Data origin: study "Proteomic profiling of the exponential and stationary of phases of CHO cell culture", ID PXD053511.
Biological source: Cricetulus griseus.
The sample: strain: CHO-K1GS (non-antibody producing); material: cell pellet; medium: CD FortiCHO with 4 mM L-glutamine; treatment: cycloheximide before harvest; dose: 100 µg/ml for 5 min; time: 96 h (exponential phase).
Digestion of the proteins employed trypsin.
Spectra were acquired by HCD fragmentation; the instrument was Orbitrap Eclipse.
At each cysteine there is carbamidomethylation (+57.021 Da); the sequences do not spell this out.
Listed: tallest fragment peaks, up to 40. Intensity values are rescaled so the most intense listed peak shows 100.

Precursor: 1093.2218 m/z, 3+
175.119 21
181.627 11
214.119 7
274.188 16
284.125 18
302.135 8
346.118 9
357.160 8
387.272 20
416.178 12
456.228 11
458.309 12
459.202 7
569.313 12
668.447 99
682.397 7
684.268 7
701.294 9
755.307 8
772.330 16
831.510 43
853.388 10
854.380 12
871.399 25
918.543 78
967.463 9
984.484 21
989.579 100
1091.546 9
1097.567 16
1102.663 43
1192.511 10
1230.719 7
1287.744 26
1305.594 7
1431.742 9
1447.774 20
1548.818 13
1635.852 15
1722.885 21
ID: DSVNPGMAVLLGCGALSSTCGQLASYPLALVR
Probability: 99%
Molecular formula: C140H233N39O45S3 | Neutral mass: 3276.644 Da
Fragment matches: y1 = 175.12, internal VN = 214.12, y2 = 274.19, b3-18 = 284.13, b3 = 302.14, internal CGQ = 346.12, internal PGMA = 357.16, y3 = 387.27, b4 = 416.18, internal PGMAV = 456.23, y4 = 458.31, internal CGQL = 459.20, internal PGMAVL = 569.31, y6 = 668.45, b7-17 = 684.27, b7 = 701.29, b8-17 = 755.31, b8 = 772.33, y7 = 831.51, b9-18 = 853.39, b9-17 = 854.38, b9 = 871.40, y8 = 918.54, b10-17 = 967.46, b10 = 984.48, y9 = 989.58, b11 = 1097.57, y10 = 1102.66, y11 = 1230.72, y12 = 1287.74, y28^2 = 1431.74, y13 = 1447.77, y14 = 1548.82, y15 = 1635.85, y16 = 1722.89